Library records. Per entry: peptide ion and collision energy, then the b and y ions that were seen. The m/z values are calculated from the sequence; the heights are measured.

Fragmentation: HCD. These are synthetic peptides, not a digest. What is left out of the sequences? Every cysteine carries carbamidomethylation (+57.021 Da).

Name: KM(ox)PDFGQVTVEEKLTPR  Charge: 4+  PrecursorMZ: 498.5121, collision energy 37
872.484  100 <y7>
488.217  80 <b4>
536.803  66 <y9^2>
486.303  65 <y4>
743.441  50 <y6>
614.398  46 <y5>
373.219  40 <y3>
272.172  35 <y2>
175.119  31 <y1>
971.552  30 <y8>
586.338  29 <y10^2>
276.138  27 <b2>
436.745  19 <y7^2>
1072.600  19 <y9>
635.286  17 <b5>
820.366  16 <b7>
692.307  12 <b6>
346.657  6 <b6^2>
372.224  6 <y6^2>
307.703  5 <y5^2>

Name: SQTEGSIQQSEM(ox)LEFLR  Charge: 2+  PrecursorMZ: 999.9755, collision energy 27
1296.625  100 <y10>
1040.508  70 <y8>
1168.567  65 <y9>
1553.763  46 <y13>
216.098  45 <b2>
435.271  38 <y3>
1409.709  32 <y11>
892.430  27 <y15^2>
564.314  26 <y4>
953.476  23 <y7>
175.119  22 <y1>
1496.741  20 <y12>
677.398  18 <y5>
317.146  17 <b3>
288.203  16 <y2>
824.433  16 <y6>
959.443  15 <b9>
1682.805  14 <y14>
1783.853  12 <y15>
703.326  11 <b7>
590.242  10 <b6>
446.188  8 <b4>
831.384  7 <b8>
841.906  7 <y14^2>
503.210  5 <b5>
777.385  5 <y13^2>
1564.680  4 <b14>
648.816  2 <y10^2>
1322.553  2 <b12>
1046.475  1 <b10>
1435.637  1 <b13>

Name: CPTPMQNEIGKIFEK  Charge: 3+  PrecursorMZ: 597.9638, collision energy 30
717.376  100 <y12^2>
721.424  55 <y6>
359.138  39 <b3>
767.900  32 <y13^2>
834.508  28 <y7>
147.113  25 <y1>
258.091  19 <b2>
958.376  17 <b8>
587.232  16 <b5>
423.224  14 <y3>
536.308  14 <y4>
668.850  13 <y11^2>
715.290  12 <b6>
816.427  11 <y14^2>
829.333  11 <b7>
1077.594  11 <y9>
603.330  10 <y10^2>
539.301  8 <y9^2>
963.551  8 <y8>
417.758  7 <y7^2>
276.155  6 <y2>
361.216  6 <y6^2>
664.403  5 <y5>
456.191  3 <b4>
1071.460  2 <b9>
1205.652  2 <y10>

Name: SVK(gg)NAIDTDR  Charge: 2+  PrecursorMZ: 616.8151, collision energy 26
523.765  100 <y8^2>
804.385  52 <y7>
429.246  28 <b3>
506.221  24 <y4>
619.305  22 <y5>
690.342  21 <y6>
1046.522  20 <y8>
391.194  9 <y3>
187.108  7 <b2>
573.299  7 <y9^2>
614.326  7 <b5>
727.410  6 <b6>
175.119  4 <y1>
543.289  4 <b4>
842.437  3 <b7>
290.146  2 <y2>
1058.511  1 <b9>